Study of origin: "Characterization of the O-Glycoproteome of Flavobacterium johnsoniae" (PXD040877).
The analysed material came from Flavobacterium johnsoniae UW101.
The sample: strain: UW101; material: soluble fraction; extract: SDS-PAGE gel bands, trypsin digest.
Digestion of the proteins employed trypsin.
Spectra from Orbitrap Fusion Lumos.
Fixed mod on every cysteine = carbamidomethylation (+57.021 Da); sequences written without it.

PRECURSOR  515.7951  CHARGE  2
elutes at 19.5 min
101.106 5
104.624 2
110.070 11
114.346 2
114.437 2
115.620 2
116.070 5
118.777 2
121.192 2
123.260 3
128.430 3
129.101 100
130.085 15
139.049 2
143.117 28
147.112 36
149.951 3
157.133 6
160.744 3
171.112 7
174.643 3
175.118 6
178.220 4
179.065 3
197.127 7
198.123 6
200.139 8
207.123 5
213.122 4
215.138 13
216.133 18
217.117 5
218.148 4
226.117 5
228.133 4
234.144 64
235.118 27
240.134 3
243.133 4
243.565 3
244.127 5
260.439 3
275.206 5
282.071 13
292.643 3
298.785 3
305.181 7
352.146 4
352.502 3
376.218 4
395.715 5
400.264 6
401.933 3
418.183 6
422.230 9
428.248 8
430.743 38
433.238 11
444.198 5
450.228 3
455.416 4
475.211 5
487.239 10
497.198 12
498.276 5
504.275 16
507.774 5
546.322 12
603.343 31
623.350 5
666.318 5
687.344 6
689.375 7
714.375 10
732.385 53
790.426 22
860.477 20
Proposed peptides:
* GIKEVAGAGTK [0.99]
Mods: none
Elemental formula: C44H79N13O15
Calculated monoisotopic mass: 1029.5819 Da
Precursor error: -6.0 ppm
Matched intensity: 50%
Bonds covered: 8 of 10
Protein's organism: Flavobacterium johnsoniae
Marked peaks: 147.112: y1 | 305.181: y3 | 376.218: y4 | 433.238: y5 | 504.275: y6 | 603.343: y7 | 732.385: y8 | 860.477: y9 | 430.743: y9^2+ | 171.112: b2 | 428.248: b4 | 129.101: y1-H2O | 130.085: y1-NH3 | 244.127: y6-NH3^2+ | 714.375: y8-H2O | 422.230: y9-NH3^2+ | 143.117: a2 | 228.133: int(VAG) | 101.106: immonium K